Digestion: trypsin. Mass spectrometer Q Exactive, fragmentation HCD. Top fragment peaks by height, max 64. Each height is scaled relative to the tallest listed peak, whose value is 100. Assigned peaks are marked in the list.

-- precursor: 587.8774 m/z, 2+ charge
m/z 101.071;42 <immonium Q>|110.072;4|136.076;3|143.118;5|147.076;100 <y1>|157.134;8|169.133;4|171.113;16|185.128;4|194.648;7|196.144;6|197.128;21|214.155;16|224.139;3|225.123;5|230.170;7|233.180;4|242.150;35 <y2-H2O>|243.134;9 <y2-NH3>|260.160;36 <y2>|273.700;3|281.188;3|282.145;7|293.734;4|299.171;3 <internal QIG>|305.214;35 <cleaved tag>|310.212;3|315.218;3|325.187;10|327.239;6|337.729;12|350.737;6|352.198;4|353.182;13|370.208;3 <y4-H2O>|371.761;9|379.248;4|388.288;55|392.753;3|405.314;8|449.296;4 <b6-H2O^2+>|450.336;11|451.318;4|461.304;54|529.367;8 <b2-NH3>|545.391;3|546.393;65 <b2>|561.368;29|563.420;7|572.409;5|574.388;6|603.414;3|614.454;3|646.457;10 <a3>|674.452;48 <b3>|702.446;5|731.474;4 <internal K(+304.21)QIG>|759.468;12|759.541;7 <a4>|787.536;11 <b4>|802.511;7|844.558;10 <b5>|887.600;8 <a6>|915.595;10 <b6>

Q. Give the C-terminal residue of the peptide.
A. Residue: glutamine (Q).

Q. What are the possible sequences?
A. LK(+304.21)QIGALQ (confidence 0.99)

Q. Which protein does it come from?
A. Glutaredoxin-1 (GLRX, P35754), residues 99 to 106.

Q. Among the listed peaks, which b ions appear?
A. b2, b3, b4, b5 and b6.